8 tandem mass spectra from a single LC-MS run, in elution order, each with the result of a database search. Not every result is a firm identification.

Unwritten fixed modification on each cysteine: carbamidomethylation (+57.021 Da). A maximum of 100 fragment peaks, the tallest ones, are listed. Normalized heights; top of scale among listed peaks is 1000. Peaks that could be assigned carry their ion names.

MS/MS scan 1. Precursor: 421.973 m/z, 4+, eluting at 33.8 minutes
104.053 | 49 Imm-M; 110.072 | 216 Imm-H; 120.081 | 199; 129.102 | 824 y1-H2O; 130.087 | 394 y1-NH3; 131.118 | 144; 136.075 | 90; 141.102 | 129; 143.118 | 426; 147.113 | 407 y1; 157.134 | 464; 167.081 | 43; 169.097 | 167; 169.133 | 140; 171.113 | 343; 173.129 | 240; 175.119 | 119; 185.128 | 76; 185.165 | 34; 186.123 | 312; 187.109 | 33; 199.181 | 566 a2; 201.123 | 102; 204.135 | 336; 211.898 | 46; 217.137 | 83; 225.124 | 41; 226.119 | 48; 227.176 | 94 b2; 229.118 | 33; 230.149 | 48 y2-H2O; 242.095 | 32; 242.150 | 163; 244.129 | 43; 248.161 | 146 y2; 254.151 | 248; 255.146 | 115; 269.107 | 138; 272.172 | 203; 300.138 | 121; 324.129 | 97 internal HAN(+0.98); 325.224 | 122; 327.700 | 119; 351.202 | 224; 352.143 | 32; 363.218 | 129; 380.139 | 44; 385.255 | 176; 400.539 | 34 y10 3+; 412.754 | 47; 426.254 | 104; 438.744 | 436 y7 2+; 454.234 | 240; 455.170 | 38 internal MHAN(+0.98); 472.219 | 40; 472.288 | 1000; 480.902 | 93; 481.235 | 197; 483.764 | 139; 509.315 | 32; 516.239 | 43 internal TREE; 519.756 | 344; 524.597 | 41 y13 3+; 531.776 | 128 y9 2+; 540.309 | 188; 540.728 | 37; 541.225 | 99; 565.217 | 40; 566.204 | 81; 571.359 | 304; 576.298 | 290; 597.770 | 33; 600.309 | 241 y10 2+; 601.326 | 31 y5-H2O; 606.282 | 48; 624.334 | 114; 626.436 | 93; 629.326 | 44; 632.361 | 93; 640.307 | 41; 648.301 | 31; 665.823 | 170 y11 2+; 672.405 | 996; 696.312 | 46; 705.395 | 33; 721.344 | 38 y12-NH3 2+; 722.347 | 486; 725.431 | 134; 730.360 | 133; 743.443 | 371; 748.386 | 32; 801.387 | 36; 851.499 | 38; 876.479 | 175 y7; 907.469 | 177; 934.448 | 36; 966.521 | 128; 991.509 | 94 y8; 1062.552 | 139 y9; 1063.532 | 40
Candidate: ILQMHAN(+0.98)TREEITK, high, 99%

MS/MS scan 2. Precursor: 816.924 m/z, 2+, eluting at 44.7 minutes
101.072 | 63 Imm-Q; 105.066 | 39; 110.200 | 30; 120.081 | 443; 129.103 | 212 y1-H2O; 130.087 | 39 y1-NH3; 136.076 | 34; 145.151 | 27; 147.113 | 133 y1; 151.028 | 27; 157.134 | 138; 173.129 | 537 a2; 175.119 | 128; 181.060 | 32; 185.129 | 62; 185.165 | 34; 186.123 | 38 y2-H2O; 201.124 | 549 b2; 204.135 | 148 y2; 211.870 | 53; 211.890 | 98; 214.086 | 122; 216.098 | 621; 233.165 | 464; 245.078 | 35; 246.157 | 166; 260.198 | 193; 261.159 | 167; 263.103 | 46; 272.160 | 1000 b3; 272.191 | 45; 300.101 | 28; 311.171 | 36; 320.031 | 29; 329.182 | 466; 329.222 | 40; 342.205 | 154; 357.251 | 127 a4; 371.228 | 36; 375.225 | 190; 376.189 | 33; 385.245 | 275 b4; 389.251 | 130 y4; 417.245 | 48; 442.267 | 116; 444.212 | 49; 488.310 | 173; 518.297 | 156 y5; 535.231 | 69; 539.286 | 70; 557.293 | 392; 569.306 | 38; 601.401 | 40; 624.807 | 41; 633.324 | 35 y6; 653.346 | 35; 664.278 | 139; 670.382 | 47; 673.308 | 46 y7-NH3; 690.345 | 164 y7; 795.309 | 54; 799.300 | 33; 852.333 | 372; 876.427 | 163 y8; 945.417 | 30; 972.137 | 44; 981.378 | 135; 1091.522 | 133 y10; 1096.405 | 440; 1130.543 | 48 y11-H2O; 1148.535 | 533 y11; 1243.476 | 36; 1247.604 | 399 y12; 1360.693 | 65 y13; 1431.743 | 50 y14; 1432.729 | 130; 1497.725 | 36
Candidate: TVAIVGSQWGDEGKGK isolated at M+1, high, 99%

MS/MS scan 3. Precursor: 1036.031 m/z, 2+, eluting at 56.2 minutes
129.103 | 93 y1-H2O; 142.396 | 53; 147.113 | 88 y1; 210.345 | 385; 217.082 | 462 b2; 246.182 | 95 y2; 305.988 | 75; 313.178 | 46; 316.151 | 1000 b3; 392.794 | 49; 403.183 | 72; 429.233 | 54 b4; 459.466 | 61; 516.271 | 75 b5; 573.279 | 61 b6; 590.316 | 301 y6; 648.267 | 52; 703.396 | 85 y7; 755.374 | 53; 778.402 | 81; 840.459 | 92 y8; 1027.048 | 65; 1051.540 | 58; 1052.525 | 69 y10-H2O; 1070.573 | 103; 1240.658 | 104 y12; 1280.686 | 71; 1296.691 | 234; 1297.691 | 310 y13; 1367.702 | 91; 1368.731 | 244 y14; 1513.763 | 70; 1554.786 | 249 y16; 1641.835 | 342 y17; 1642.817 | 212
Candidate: TDVISGEAGGITQ(+0.98)HIGASEVK isolated at M+1, medium, 70% or TDVISGEAGGITQHIGASEVK isolated at M+2, very low, 15%

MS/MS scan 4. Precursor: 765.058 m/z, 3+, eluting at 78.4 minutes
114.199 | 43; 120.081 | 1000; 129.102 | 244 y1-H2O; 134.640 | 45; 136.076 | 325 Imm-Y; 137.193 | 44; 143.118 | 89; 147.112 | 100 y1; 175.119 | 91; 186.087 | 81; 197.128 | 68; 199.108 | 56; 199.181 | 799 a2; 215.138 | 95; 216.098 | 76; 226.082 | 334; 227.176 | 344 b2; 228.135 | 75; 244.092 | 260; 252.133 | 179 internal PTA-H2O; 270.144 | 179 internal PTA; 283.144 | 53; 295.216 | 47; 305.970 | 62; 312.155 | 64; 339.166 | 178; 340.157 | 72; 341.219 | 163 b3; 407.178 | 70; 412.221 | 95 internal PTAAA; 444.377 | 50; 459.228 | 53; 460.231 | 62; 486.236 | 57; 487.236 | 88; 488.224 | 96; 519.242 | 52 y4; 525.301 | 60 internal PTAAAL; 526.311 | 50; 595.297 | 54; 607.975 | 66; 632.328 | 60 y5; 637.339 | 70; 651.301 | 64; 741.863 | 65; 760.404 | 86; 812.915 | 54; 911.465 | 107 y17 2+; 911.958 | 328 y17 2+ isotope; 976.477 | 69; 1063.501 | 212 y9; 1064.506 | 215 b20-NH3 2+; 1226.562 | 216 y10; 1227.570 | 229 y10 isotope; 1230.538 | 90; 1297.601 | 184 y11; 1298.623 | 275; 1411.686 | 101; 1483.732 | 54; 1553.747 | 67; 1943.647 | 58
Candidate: IINEPTAAALAYGMDKLDQEK isolated at M+2, fairly high, 90%

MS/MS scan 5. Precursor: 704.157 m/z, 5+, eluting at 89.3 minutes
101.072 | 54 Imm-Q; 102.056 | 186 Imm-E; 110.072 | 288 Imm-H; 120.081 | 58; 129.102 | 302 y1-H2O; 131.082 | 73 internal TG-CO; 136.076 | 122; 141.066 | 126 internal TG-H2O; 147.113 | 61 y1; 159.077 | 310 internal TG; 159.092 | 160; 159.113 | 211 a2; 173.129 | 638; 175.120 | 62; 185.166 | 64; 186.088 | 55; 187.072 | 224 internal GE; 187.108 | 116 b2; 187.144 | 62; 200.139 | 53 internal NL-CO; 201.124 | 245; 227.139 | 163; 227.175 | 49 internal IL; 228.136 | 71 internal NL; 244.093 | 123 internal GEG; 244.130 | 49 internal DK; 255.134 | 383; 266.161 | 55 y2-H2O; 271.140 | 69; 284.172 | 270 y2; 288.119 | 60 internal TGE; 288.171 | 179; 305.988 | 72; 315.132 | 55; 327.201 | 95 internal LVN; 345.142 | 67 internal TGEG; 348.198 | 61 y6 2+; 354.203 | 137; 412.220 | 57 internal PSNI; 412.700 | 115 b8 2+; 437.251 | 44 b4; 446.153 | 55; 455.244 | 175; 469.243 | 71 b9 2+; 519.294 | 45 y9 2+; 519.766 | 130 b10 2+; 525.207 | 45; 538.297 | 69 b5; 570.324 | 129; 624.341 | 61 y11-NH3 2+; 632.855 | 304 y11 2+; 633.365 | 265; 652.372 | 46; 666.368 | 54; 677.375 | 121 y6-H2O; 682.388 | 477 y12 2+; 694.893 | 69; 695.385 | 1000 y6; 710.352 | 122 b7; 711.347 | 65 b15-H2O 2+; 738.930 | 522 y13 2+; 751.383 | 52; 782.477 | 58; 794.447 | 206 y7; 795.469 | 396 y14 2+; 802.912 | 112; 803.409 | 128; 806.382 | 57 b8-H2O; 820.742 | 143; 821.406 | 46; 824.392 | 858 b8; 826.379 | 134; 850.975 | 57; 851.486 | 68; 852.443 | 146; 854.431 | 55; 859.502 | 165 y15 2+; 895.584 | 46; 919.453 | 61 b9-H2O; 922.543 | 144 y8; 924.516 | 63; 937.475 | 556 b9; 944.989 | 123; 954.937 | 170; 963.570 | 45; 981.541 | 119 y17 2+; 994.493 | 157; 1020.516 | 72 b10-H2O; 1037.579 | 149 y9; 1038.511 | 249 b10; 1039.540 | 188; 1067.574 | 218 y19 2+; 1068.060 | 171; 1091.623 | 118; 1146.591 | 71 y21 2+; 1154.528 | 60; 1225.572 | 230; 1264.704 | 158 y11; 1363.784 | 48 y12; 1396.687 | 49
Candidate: SVLHTGDNLTGEGTGDDEQILVNLDKVPSNIHK isolated at M+1, high, 98%

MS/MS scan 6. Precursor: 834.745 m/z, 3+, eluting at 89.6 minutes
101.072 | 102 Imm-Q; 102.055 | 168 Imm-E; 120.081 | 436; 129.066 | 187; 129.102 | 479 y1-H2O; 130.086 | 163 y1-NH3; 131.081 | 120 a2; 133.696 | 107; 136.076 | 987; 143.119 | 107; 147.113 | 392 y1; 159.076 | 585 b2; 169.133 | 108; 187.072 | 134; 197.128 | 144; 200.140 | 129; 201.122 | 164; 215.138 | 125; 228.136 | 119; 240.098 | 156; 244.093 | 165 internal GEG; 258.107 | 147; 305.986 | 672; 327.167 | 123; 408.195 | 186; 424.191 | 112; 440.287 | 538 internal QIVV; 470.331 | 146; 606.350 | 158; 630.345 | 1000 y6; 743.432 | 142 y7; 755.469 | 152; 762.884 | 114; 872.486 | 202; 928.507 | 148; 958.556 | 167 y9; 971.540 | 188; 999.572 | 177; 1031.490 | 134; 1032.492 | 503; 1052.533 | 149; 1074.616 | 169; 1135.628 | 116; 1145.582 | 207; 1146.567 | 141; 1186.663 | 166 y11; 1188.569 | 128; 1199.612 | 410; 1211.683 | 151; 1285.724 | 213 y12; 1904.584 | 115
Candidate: TGEGDGDDEQIVVDLSKIPGEISK isolated at M+1, fairly high, 85% or none of these, very low, 15%

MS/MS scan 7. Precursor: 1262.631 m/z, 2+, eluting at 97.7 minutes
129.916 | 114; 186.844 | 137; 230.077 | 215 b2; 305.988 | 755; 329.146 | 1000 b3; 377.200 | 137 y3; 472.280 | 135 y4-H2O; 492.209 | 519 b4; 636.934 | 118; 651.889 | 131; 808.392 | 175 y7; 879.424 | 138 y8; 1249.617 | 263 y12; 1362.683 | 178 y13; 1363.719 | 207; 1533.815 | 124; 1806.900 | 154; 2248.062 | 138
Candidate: NDVYILSGEGILGLEAACASLTEK isolated at M+1, fairly high, 90%

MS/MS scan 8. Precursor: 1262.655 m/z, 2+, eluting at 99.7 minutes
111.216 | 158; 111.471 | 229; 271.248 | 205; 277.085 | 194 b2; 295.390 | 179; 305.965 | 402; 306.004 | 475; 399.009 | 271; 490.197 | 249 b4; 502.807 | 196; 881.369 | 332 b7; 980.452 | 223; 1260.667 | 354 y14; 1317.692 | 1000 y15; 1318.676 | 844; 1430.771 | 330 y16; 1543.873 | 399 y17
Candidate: M(+15.99)ENVYDLVIIGSGPAGLAAGLYGAR isolated at M+1, fairly high, 90%

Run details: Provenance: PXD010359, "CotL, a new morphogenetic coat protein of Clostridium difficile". Source species: Clostridioides difficile 630. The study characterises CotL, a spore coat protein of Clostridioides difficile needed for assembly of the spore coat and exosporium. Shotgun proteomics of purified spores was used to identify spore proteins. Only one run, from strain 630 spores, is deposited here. Conditions of this sample: strain: 630; material: spores; extract: total spore proteins, urea 8 M. Digestion: trypsin. Data were collected with HCD fragmentation on Q Exactive HF.